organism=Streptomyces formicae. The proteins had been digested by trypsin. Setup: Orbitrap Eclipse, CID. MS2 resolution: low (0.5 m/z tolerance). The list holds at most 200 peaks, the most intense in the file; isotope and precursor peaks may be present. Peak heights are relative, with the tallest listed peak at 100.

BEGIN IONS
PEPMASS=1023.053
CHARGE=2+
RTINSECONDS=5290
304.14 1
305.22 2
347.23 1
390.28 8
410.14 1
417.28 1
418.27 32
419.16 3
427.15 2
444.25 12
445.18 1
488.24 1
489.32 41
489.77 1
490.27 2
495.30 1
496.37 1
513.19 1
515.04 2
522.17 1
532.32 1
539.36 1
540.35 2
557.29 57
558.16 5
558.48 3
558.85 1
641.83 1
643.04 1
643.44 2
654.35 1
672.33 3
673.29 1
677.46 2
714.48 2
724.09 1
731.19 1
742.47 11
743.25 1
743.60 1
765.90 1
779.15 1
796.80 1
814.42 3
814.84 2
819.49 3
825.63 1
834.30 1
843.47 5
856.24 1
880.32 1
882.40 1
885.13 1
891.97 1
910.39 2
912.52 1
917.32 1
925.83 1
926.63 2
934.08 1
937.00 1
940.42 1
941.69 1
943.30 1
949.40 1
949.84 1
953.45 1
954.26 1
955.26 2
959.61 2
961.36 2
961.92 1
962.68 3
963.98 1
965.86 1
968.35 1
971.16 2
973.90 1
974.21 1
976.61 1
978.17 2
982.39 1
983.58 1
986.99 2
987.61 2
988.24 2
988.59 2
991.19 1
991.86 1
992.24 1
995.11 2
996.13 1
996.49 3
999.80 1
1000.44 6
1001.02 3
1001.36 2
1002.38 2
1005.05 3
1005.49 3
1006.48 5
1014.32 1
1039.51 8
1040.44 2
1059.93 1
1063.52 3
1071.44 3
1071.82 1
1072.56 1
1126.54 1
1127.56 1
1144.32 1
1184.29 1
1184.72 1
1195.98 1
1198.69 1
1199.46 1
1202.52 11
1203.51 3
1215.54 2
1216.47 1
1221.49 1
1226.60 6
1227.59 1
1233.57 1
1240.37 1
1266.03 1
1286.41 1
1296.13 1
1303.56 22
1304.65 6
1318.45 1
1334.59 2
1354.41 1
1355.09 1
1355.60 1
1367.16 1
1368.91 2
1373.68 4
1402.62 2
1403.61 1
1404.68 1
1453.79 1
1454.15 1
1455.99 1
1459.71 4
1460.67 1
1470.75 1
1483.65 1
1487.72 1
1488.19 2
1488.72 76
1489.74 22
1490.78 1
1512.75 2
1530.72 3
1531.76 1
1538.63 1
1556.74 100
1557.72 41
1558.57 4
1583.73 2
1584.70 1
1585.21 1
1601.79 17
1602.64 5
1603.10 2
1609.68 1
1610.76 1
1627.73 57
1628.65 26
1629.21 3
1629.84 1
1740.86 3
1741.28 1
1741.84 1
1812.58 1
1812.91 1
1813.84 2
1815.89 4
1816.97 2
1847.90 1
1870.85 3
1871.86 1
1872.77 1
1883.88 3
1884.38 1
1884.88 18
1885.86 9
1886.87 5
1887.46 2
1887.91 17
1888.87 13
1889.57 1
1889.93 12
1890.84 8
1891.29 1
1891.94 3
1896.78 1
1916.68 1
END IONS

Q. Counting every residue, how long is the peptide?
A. Number of residues: 16.

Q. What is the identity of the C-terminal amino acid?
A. Arginine (R).

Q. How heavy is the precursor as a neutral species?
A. 2044.091 Da, obtained as 2 × (m/z − 1.00728).

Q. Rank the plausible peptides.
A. [TMTpro]-IAPGVTYGYFDIPTAR [0.99]

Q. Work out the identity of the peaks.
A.
1556.74 y14
1488.72 b11
557.29 y5
1627.73 y15
489.32 b2
1557.72 y14 13C
418.27 b1
1628.65 y15 13C
1489.74 b11 13C
1303.56 y11
1601.79 b12
444.25 y4
742.47 b5
1202.52 y10
1039.51 y9
390.28 a1
1304.65 y11 13C
1226.60 b9
843.47 b6
1602.64 b12 13C
1006.48 b7
558.16 y5 13C
1459.71 y13
1373.68 b10
819.49 y7
419.16 b1 13C
814.42 y15(2+)
1063.52 b8
1203.51 y10 13C
672.33 y6
1870.85 b15
427.15 y4-NH3
714.48 a5
1402.62 y12
1583.73 b12-H2O
643.44 b4
1040.44 y9 13C
445.18 y4 13C
1460.67 y13 13C
1227.59 b9 13C
1584.70 b12-H2O 13C
673.29 y6 13C
1403.61 y12 13C
1871.86 b15 13C

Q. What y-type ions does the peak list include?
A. y4, y5, y6, y7, y9, y10, y11, y12, y13, y14 and y15.

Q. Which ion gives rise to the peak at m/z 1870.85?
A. The peak at m/z 1870.85 is the ion b15, which here means the first 15 residues (IAPGVTYGYFDIPTA), charge 1+.

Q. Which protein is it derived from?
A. Phosphodiester glycosidase domain-containing protein (KY5_0768, A0A291Q2S0), residues 55 to 70.

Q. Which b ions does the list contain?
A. b1, b2, b4, b5, b6, b7, b8, b9, b10, b11, b12 and b15.